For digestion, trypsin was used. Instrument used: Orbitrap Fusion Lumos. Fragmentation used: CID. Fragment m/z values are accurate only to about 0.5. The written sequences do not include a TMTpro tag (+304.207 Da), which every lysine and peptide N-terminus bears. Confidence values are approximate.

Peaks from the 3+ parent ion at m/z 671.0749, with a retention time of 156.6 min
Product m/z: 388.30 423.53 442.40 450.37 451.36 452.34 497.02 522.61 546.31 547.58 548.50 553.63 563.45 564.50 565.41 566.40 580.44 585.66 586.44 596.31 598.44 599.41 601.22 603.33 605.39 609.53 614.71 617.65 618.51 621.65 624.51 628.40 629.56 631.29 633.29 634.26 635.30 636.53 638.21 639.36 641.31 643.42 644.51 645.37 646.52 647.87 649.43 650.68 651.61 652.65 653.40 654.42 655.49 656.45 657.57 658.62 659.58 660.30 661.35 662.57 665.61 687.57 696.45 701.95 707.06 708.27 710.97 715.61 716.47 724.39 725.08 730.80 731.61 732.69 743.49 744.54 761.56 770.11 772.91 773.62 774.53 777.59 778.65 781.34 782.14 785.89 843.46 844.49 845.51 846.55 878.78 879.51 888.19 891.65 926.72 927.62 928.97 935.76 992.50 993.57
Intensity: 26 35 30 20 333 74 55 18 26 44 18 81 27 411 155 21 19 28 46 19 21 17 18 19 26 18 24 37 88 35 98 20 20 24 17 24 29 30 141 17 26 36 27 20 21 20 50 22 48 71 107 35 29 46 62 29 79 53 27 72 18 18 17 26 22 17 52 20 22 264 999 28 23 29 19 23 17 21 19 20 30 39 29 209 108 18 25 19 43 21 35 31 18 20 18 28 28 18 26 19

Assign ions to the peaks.
451.36 y1 +K
564.50 y2 +L
777.59 y4 +NV
774.53 b4
845.51 b5 +A
992.50 b6 +F
553.63 b7(2+) +L
724.39 b10(2+) +ENV
781.34 b11(2+) +L
452.34 y1+i
565.41 y2+i
846.55 b5+i
993.57 b6+i

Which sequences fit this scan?
EQLVAFLENVLK (confidence 98%)

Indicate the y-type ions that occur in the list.
y1, y2 and y4.

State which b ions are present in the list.
b4, b5, b6, b7, b10 and b11.

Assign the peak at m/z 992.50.
m/z: 992.50 | Ion: b6 | Description: the first 6 residues (EQLVAF), charge 1+